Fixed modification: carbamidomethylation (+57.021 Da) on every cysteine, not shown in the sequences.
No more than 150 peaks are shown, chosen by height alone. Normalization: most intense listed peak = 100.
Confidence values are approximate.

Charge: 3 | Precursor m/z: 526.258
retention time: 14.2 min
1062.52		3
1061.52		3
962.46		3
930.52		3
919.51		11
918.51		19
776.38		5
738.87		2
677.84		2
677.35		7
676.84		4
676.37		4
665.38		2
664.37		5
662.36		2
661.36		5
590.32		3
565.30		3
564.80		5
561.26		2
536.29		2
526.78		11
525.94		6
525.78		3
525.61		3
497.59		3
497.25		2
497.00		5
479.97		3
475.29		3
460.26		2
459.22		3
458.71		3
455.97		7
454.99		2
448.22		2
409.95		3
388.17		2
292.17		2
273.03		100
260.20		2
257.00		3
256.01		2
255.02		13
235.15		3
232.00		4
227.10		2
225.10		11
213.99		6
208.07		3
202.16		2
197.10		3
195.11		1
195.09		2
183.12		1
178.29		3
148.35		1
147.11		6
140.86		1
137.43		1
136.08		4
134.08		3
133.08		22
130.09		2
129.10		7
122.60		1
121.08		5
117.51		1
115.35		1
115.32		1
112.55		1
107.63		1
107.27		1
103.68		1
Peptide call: SHYKVGEN(+0.98)ADSQIK
Confidence: 99%
PTMs: deamidation on N8
Calculated monoisotopic mass: 1575.7529 Da
Bonds covered: 11 of 13
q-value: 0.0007
Protein's organism: Homo sapiens
Peak assignments:
129.10,y(1)-18
130.09,y(1)-17
136.08,immonium Y
147.11,y(1)
197.10,a(2)
225.10,b(2)
260.20,y(2)
388.17,b(3)
458.71,b(8)^2
459.22,b(8)^2+i
475.29,y(4)
497.25,y(13)^3
497.59,y(13)^3+i
590.32,y(5)
661.36,y(6)
662.36,y(6)+i
676.84,y(12)^2
776.38,y(7)
962.46,y(9)
1061.52,y(10)
1062.52,y(10)+i

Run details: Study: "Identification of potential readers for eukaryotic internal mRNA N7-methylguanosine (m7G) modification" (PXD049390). Sample species: Homo sapiens. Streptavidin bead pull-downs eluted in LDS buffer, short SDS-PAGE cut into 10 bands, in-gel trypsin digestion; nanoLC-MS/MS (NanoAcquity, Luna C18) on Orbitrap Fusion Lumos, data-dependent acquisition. Conditions of this sample: strain: HepG2; material: cell lysate; extract: biotinylated RNA probe streptavidin pull-down; fraction: gel band 05. Digestion enzyme: trypsin. The measurements were made on Orbitrap Fusion Lumos.